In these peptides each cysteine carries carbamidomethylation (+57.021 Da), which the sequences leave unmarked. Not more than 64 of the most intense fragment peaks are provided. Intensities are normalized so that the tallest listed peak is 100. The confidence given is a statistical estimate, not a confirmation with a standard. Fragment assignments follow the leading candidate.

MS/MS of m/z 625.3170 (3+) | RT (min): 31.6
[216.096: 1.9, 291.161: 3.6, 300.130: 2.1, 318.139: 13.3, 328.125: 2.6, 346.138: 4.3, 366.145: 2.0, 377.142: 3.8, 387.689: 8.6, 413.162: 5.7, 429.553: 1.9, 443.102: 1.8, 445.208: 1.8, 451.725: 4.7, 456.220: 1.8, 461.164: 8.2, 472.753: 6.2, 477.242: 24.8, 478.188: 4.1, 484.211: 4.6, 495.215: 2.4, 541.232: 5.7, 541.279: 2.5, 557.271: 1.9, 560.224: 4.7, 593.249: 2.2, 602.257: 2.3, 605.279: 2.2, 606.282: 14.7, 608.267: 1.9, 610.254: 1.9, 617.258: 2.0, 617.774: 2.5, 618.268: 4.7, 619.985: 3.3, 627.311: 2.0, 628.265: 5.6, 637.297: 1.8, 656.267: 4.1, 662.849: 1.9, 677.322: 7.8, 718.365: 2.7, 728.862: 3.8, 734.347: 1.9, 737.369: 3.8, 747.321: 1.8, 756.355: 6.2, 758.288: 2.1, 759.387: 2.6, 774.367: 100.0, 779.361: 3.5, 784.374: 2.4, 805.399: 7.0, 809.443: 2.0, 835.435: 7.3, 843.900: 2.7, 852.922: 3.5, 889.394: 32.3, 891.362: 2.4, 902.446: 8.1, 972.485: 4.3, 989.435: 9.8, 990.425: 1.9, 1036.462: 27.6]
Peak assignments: 605.279 is y6, 718.365 is y7 +L, 805.399 is y8 +S, 902.446 is y9 +P, 451.725 is y9++, 637.297 is b7, 835.435 is b9 +VV, 972.485 is b10 +H, 843.900 is y17-NH3++
Peptide call: GLTGNHGVVHPSLADSANK (high)
PTMs: none
Elemental formula: C79H128N26O27
Theoretical neutral mass: 1872.9442 Da
Bond coverage: 6 of 18
Residues the ladder does not order: G1-G7, A14-K19

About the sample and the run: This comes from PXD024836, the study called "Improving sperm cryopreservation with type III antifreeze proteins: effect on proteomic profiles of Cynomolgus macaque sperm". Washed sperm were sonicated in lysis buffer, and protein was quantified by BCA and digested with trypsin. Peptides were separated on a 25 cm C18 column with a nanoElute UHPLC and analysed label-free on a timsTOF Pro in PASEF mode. Sample conditions: organism: Macaca fascicularis; material: sperm. Proteins were proteolysed with trypsin. These spectra were measured on timsTOF Pro.